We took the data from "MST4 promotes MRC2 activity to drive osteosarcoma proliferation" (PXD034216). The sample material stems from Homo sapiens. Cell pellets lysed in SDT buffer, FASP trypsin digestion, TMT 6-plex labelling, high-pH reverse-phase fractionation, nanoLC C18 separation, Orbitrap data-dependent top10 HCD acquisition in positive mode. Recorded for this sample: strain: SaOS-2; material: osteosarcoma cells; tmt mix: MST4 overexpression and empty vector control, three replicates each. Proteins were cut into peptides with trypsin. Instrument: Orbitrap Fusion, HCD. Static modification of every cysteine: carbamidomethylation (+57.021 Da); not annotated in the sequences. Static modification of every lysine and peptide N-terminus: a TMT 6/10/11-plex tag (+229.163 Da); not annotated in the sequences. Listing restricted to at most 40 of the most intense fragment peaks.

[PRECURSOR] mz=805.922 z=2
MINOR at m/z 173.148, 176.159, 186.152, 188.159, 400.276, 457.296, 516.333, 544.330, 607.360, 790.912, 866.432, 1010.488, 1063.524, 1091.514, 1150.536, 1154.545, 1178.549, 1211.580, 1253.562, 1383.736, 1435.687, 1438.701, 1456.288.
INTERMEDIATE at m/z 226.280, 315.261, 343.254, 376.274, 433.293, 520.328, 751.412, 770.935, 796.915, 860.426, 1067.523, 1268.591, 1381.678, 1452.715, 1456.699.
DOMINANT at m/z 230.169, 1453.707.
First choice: LGGSGGSN(deam)GSSSGK
Assignment confidence: firm
PTMs: deamidation on N8
Elemental formula: C59[13C]8H113N17[15N]2O26
Explained intensity: 65%
Backbone bonds with an ion: 11 of 13
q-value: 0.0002
From protein: RNA-binding protein 15 (RBM15, Q96T37)
Taxon: Homo sapiens
Ions assigned: 230.169 intact tag, 315.261 a1, 343.254 b1, 376.274 y1, 400.276 b2, 433.293 y2, 457.296 b3, 516.333 a4, 520.328 y3, 544.330 b4, 607.360 y4, 751.412 y6, 796.915 precursor-18^2+, 860.426 b8, 866.432 y7, 1010.488 y9, 1063.524 a11, 1067.523 y10, 1091.514 b11, 1154.545 y11, 1178.549 b12, 1211.580 y12, 1268.591 y13